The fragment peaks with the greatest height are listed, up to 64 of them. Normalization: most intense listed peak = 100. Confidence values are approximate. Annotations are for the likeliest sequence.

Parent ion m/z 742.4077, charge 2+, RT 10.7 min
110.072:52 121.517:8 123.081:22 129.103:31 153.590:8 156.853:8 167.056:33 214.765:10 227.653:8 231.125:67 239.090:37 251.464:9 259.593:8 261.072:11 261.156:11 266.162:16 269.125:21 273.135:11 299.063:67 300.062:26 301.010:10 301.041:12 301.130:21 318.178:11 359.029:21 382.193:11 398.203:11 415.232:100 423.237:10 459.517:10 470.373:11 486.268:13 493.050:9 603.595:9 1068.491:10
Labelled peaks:
ion	m/z
y2+ +NK	261.156
y3+ +G	318.178
y4+ +P	415.232
y5+ +A	486.268
b2+ +KH	266.162
y1-H2O+	129.103
y4-NH3+	398.203
internal PGN	269.125
imm(H)	110.072
Candidates:
  KHYVTAANLAPGNK [high, 90%]
Mods: none; Calculated monoisotopic mass: 1482.7943 Da; Precursor mass error: +4.4 ppm; Share of listed intensity explained: 36%; Bond coverage: 5 of 13; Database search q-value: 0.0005; Source protein: Uncharacterized protein (NITMOv2_2263, A0A0K2GCT6); Location: 98-111; Measured neutral mass: 1482.801 Da

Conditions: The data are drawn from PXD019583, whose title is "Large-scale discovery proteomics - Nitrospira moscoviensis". Sample: Nitrospira moscoviensis. The sample: strain: M-1; genome: NZ_CP011801.1; material: cells; medium: NOB mineral salts medium with nitrite; setting: membrane bioreactor, steady state; extract: membrane protein fraction (DDM solubilised). enzyme=trypsin. Measurements were performed with Q Exactive as the instrument.